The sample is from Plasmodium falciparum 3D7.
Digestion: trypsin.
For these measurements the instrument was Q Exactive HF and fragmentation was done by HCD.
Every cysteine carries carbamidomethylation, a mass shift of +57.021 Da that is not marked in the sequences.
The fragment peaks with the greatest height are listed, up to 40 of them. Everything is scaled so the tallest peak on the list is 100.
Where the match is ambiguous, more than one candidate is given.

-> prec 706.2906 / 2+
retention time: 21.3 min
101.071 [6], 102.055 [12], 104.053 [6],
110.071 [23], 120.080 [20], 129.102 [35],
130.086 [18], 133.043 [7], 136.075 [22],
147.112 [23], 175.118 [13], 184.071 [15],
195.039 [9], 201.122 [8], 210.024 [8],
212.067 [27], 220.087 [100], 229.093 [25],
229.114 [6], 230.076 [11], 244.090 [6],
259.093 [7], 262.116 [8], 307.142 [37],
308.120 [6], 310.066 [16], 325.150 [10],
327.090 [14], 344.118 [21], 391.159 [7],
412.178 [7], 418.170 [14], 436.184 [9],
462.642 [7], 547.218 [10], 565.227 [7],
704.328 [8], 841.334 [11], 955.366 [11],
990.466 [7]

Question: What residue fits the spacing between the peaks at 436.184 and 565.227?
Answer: A residue mass of 129.043, that of glutamate (E), matches the observed gap of 129.043.

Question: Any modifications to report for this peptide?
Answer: No reportable modification.

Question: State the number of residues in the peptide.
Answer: 11 residues long.

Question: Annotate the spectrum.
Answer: {"y1 +K": 147.11, "y2 +C": 307.14, "y3 +E": 436.18, "y4 +E": 565.23, "y6 +FE": 841.33, "b2 +NN": 229.09, "b3 +D": 344.12, "y1-H2O": 129.10, "y1-NH3": 130.09, "y3-H2O": 418.17, "y4-H2O": 547.22, "b2-NH3": 212.07, "b3-NH3": 327.09, "int(ND)": 230.08, "int(EE)": 259.09, "int(NF)": 262.12, "int(NFE)": 391.16, "imm. E": 102.06, "imm. F": 120.08, "imm. C(cam)": 133.04}

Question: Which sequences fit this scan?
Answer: NNDINFEEECK - 99%

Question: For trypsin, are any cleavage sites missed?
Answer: None.

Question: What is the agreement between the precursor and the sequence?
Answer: With a calculated m/z of 706.2934, the error comes to -3.9 ppm.